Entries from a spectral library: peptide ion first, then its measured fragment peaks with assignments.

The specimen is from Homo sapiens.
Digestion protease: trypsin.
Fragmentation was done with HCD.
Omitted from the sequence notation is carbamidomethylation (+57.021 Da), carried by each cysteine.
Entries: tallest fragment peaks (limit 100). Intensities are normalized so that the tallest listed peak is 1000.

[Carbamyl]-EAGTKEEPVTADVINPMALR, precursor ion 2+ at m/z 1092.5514
{116.610, 38} {120.081, 61} {126.056, 50} {129.286, 49} {133.943, 38} {136.076, 75} {136.473, 38} {138.055, 85} {163.722, 37} {175.119, 69}(y1)
{192.443, 40} {204.087, 198} {224.336, 135} {252.180, 252} {269.171, 47} {312.161, 44} {318.145, 59} {358.210, 55}(internal AGTK) {366.223, 155} {373.123, 45}
{402.163, 72}(b4) {417.214, 96} {483.752, 48} {576.363, 69} {587.335, 167}(y5) {603.617, 44} {616.295, 221} {618.787, 53} {659.300, 175}(b6) {692.418, 60}
{701.380, 52}(y6) {711.010, 42} {716.342, 46} {745.338, 79} {770.340, 43}(b7-H2O) {788.342, 390}(b7) {793.466, 69} {871.931, 85} {880.483, 47} {890.439, 48}
{896.495, 84}(y8-NH3) {913.534, 88}(y8) {957.438, 176} {961.019, 166} {961.520, 1000} {971.000, 66}(y18++) {981.547, 327} {984.466, 54}(b9) {995.540, 74} {1006.527, 840}(y19++)
{1020.598, 63} {1051.102, 63} {1061.512, 51} {1062.533, 194} {1070.544, 49} {1071.050, 934} {1075.547, 68} {1083.544, 219}(prec-H2O++) {1084.044, 799}(prec-NH3++) {1099.593, 73}(y10)
{1200.633, 172}(y11) {1299.773, 73} {1341.687, 64} {1396.766, 727}(y13) {1405.000, 52} {1483.738, 49}(b14) {1504.811, 57} {1505.817, 71} {1525.805, 196}(y14) {1654.847, 242}(y15)
{2035.052, 56} {2197.061, 53}
Confidence in the match: 99%

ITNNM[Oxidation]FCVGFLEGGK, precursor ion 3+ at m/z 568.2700
{115.051, 80}(internal GG) {120.081, 873}(immonium F) {121.092, 92} {129.102, 209}(y1-H2O) {130.087, 109}(y1-NH3) {130.320, 93} {131.918, 96} {133.043, 421}(immonium C(cam)) {142.691, 89} {148.706, 77}
{168.947, 86} {177.102, 91}(internal GF-CO) {179.148, 71} {187.144, 191}(a2) {188.006, 88} {188.482, 99} {198.087, 96} {204.134, 160}(y2) {205.097, 93}(internal GF) {232.092, 78}
{232.111, 98} {233.165, 150} {236.596, 77} {244.094, 78}(internal EGG) {254.106, 80} {261.156, 628}(y3) {262.086, 180}(internal NM[Oxidation]) {275.551, 81} {295.633, 130} {318.180, 81}(internal GFL)
{324.926, 91} {338.262, 88} {338.601, 92} {344.920, 89} {359.102, 82} {363.164, 90} {372.188, 311}(y4-H2O) {382.261, 82} {390.198, 431}(y4) {392.321, 83}
{394.673, 91} {403.680, 164} {429.441, 87} {471.831, 108} {472.966, 87} {481.570, 79} {503.282, 428}(y5) {590.261, 328}(b5) {650.352, 230}(y6) {660.346, 91}
{707.373, 1000}(y7) {711.623, 97} {765.716, 86} {769.864, 88} {776.701, 197} {777.338, 186} {806.441, 156}(y8) {848.290, 133} {859.021, 93} {860.700, 97}
{953.176, 89} {956.111, 96} {958.939, 95} {975.273, 108} {990.158, 85} {1089.933, 100} {1309.135, 144} {1530.642, 96} {1609.349, 92} {1699.922, 163}
Confidence in the match: 85%